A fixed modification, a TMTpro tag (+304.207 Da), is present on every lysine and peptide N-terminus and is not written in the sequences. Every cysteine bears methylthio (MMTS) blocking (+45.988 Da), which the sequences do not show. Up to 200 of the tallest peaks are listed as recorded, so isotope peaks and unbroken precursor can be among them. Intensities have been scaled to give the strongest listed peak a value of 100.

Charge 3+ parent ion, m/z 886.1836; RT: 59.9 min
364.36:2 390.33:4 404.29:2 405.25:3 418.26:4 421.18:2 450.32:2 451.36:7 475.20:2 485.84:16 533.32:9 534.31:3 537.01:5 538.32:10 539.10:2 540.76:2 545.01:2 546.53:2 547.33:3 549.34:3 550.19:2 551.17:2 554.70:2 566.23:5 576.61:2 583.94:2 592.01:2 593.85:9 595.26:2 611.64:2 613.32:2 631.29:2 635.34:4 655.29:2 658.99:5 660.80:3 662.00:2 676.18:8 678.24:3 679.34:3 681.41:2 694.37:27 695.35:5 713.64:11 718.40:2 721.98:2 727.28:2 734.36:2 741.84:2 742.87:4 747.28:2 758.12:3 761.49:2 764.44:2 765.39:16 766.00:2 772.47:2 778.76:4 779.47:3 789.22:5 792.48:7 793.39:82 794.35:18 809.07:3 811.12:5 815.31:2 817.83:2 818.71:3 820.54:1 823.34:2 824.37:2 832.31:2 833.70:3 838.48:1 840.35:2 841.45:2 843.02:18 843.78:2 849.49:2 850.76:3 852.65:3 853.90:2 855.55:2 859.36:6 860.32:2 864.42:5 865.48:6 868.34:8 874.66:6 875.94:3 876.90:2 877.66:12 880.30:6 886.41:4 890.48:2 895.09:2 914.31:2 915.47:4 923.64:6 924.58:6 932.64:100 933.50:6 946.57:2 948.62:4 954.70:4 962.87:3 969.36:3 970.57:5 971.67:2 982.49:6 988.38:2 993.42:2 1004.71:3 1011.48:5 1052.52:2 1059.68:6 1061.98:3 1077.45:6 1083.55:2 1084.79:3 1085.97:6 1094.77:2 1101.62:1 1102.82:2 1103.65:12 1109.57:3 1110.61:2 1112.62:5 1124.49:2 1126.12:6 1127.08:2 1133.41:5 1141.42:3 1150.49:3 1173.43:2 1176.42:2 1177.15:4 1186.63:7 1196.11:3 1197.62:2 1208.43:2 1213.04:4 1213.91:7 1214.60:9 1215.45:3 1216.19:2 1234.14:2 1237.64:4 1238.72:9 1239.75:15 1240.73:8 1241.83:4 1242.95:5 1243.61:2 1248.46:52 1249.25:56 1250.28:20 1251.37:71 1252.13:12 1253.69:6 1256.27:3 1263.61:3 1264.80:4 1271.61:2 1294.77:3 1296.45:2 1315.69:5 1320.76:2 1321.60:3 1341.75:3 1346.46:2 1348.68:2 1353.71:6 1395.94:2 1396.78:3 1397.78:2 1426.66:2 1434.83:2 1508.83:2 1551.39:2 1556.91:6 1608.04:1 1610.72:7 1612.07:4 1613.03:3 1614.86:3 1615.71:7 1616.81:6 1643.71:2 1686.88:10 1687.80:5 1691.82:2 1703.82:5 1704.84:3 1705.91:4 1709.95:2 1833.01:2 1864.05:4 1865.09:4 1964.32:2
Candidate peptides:
* SSSQVPPILQETDKSK - 99%
Modified residues: only the fixed ones; Formula: C98[13C]21H201N23[15N]6O37; Calculated monoisotopic mass: 2655.5265 Da; Intensity explained: 30%; Bonds covered: 9 of 15; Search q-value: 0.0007; Species: Homo sapiens; Measured neutral mass: 2655.529 Da; Residues the ladder does not order: S1-S3, P6-I8, L9-Q10, T12-D13
Assigned peaks:
y3++ 485.84
y2 538.32
b3 566.23
y5++ 593.85
b4-H2O 676.18
b4 694.37
b4 iso1 695.35
a5 765.39
b5 793.39
b5 iso1 794.35
y11++ 932.64
b15++ 1103.65
y5 1186.63
y6 1315.69
b10 1341.75
y8 1556.91
b13 1686.88
b13 iso1 1687.80
y11 1864.05
y11 iso1 1865.09

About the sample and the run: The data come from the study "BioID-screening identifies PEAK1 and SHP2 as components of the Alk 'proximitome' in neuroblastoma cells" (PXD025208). This sample is of Homo sapiens origin. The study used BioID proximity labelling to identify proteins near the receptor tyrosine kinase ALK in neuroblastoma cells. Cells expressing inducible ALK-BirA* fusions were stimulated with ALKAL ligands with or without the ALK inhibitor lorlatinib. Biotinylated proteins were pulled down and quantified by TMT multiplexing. Streptavidin pull-down of biotinylated proteins, on-bead LysC/trypsin digestion, TMTpro 16-plex labelling, high-pH reversed-phase fractionation into 5 fractions; nanoLC C18 on Orbitrap Fusion Lumos, SPS-MS3 reporter quantitation. Experimental condition: strain: neuroblastoma cell line expressing inducible ALK-BirA*; material: cells; extract: streptavidin pull-down of biotinylated proteins. The enzyme used for digestion was trypsin. Instrument: Orbitrap Fusion Lumos; fragmentation: CID. Expect fragment mass errors of up to 0.5 m/z.